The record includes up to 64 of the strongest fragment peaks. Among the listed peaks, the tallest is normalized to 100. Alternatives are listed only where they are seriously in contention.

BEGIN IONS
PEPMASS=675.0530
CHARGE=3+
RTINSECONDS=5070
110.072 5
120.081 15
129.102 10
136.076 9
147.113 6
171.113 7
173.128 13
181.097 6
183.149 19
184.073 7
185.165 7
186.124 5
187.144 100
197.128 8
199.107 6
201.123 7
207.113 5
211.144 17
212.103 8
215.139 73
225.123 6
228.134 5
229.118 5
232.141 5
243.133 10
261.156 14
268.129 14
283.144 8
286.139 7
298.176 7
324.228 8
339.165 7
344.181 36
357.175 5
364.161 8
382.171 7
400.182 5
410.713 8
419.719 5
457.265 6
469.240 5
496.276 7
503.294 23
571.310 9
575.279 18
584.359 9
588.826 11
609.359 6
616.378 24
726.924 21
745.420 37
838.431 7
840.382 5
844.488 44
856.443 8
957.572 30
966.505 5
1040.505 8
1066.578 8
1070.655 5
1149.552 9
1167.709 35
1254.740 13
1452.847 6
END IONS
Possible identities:
* TLEINPTSPIIVELK(gg)NK | 99%
Modifications: a diglycine remnant of ubiquitin on K15
Formula: C90H155N23O29
Monoisotopic mass: 2022.1361 Da
Source protein: Heat shock protein 90 (A0A0F7SUB3)
Protein positions: 579-595
Organism: Phaffia rhodozyma
Neutral mass: 2022.137 Da
Peak labels:
129.102  y1-H2O+
147.113  y1+
171.113  internal PT-CO
181.097  internal PT-H2O
183.149  internal PI-CO
187.144  a2+
197.128  b2-H2O+
199.107  internal PT
201.123  internal VE-CO
211.144  internal PI
212.103  internal NP
215.139  b2+
225.123  internal LE-H2O
228.134  internal IN
229.118  internal VE
243.133  internal LE
261.156  y2+
268.129  internal PTS-H2O
286.139  internal PTS
298.176  internal SPI
324.228  internal PII
339.165  internal EIN-H2O
344.181  b3+
357.175  internal EIN
400.182  internal NPTS
457.265  b4+
496.276  internal PTSPI
503.294  y3+
571.310  b5+
584.359  y9++
609.359  internal PTSPII
616.378  y4+
726.924  y12++
745.420  y5+
838.431  b8-H2O+
844.488  y6+
856.443  b8+
957.572  y7+
1066.578  b10+
1070.655  y8+
1167.709  y9+
1254.740  y10+
1452.847  y12+

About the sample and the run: Organism: Phaffia rhodozyma. Sample details: strain: CBS 6938; material: cells; time: 12 h culture; extract: K-ε-GG ubiquitin remnant peptide enrichment. The peptides result from digestion with trypsin. Instrument: Q Exactive HF-X (fragmentation by HCD).